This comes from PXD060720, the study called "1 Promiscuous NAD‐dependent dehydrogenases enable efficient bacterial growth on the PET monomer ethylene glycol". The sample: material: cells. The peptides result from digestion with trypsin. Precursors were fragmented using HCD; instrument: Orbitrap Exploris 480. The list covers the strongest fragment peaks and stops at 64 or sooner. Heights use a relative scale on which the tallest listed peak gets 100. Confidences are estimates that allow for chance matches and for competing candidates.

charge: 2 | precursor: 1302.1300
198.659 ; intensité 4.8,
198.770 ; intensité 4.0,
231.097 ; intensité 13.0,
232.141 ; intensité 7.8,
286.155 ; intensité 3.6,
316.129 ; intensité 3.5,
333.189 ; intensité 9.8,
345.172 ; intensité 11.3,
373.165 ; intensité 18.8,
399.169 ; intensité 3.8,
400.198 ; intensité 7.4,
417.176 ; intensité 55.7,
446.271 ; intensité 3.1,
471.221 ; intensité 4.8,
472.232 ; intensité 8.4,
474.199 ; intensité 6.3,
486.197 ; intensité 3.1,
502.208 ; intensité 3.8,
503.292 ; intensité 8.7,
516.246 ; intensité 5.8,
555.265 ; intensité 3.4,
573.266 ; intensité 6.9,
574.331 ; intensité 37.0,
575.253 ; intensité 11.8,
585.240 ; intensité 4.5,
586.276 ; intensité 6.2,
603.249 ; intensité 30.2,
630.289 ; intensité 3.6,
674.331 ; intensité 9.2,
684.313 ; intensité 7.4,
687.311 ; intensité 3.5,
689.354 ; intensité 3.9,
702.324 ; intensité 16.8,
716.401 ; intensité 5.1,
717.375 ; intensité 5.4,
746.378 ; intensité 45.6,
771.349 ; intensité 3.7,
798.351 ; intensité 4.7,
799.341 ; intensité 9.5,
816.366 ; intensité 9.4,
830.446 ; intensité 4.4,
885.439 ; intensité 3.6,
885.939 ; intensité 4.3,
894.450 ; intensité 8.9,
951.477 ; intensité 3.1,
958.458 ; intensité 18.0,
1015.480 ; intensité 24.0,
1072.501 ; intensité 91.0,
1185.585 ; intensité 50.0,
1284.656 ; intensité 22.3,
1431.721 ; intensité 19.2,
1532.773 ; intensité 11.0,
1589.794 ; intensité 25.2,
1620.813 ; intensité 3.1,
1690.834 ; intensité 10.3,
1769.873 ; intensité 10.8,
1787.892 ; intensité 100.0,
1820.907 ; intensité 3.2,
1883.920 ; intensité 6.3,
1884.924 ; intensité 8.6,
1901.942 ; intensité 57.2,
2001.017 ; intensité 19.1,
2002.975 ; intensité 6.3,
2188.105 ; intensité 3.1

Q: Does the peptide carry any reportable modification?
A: Modifications to report: none.

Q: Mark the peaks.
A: 231.10 is b2, 232.14 is y2, 286.16 is internal WV, 316.13 is internal EW, 333.19 is y3, 345.17 is internal WW-CO, 373.17 is internal WW, 399.17 is b3-H2O, 400.20 is internal WVN, 417.18 is b3, 446.27 is y4, 472.23 is internal WWV, 502.21 is internal EWW, 503.29 is y5, 574.33 is y6, 585.24 is b4-H2O, 586.28 is internal WWVN, 674.33 is a5, 684.31 is b5-H2O, 689.35 is y7, 702.32 is b5, 746.38 is y8, 798.35 is b6-H2O, 799.34 is b6-NH3, 816.37 is b6, 885.44 is y19-H2O 2+, 885.94 is y19-NH3 2+, 894.45 is y19 2+, 951.48 is y20 2+, 958.46 is y10, 1015.48 is y11, 1072.50 is y12, 1185.59 is y13, 1284.66 is y14, 1431.72 is y15, 1532.77 is y16, 1589.79 is y17, 1690.83 is y18, 1769.87 is y19-H2O, 1787.89 is y19, 1883.92 is y20-H2O, 1884.92 is y20-NH3, 1901.94 is y20, 2001.02 is y21

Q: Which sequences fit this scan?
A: TEWWVNPTGTFVIGGPDGDAGLTGR (almost certain)

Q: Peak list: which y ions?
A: y2, y3, y4, y5, y6, y7, y8, y10, y11, y12, y13, y14, y15, y16, y17, y18, y19, y20 and y21.

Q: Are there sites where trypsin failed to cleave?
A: No, none.